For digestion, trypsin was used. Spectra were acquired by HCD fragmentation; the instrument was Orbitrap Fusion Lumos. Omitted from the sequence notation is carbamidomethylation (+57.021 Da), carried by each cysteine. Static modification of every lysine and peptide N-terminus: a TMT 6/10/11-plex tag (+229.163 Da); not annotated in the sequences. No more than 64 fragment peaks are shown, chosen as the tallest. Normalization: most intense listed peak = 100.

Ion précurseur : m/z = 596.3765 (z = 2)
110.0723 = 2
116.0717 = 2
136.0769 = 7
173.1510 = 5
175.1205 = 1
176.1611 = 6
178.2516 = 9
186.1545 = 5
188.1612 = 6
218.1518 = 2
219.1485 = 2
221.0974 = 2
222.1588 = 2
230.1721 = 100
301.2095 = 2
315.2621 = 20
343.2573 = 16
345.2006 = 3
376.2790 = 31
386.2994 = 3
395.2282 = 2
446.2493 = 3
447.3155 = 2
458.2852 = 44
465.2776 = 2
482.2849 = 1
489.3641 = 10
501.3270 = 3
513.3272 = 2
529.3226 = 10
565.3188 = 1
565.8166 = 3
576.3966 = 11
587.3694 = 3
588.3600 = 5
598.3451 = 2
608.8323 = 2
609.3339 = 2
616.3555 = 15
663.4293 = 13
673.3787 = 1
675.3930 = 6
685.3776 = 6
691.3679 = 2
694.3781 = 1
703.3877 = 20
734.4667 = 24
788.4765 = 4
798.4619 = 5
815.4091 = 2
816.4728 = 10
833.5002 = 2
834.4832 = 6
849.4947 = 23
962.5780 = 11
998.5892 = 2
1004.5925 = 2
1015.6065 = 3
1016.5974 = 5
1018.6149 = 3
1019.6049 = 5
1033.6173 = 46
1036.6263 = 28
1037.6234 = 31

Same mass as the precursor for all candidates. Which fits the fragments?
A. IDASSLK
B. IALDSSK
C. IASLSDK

Answer: A
How many b and y ions match? 12 for A, 4 for B and 5 for C.

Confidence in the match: very strong
Ions assigned: 230.1721 is intact tag, 315.2621 is a1, 343.2573 is b1, 376.2790 is y1, 458.2852 is b2, 489.3641 is y2, 501.3270 is a3, 529.3226 is b3, 576.3966 is y3, 587.3694 is prec-H2O 2+, 588.3600 is a4, 598.3451 is b4-H2O, 616.3555 is b4, 663.4293 is y4, 675.3930 is a5, 685.3776 is b5-H2O, 703.3877 is b5, 734.4667 is y5, 788.4765 is a6, 798.4619 is b6-H2O, 816.4728 is b6, 849.4947 is y6